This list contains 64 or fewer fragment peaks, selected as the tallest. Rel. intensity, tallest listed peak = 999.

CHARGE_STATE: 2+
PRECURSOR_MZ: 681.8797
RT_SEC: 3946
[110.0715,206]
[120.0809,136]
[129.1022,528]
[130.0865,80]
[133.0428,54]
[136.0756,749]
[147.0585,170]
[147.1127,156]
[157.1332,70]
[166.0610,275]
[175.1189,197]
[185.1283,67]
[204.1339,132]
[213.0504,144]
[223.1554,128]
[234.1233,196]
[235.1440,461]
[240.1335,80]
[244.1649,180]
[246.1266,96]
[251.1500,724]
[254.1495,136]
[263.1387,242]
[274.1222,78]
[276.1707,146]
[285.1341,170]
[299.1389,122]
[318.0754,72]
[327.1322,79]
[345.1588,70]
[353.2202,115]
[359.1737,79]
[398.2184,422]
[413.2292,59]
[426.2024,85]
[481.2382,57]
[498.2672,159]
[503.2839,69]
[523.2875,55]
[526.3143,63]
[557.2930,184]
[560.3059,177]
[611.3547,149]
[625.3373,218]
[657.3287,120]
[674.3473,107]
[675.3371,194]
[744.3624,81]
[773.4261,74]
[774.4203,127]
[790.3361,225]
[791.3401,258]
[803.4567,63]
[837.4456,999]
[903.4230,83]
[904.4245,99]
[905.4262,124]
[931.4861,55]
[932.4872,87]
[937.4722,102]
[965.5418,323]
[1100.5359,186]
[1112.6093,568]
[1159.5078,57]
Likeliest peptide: IHFKPELPPER
P(correct): 99%
Theoretical neutral mass: 1361.7456 Da; Explained intensity: 37%; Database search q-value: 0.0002; Protein match: Amine oxidase [flavin-containing] A (Maoa, Q64133); Protein positions: 281-291; Species: Mus musculus; Measured neutral mass: 1361.745 Da; Residues the ladder does not order: P5-E6, P8-E10
Ion assignments:
H immonium: 110.0715
F immonium: 120.0809
y1: 175.1189
a2: 223.1554
b2: 251.1500
b3: 398.2184
internal-HFK: 413.2292
y4-NH3: 481.2382
y4: 498.2672
b4: 526.3143
y5: 611.3547
y10 2+: 625.3373
y7: 837.4456
y8: 965.5418
y9: 1112.6093

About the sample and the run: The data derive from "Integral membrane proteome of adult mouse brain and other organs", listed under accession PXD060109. Species: Mus musculus. Sample details: genotype: wild type; material: intestine; extract: integral membrane fraction (carbonate-extracted); time: adult. The sample was digested using trypsin.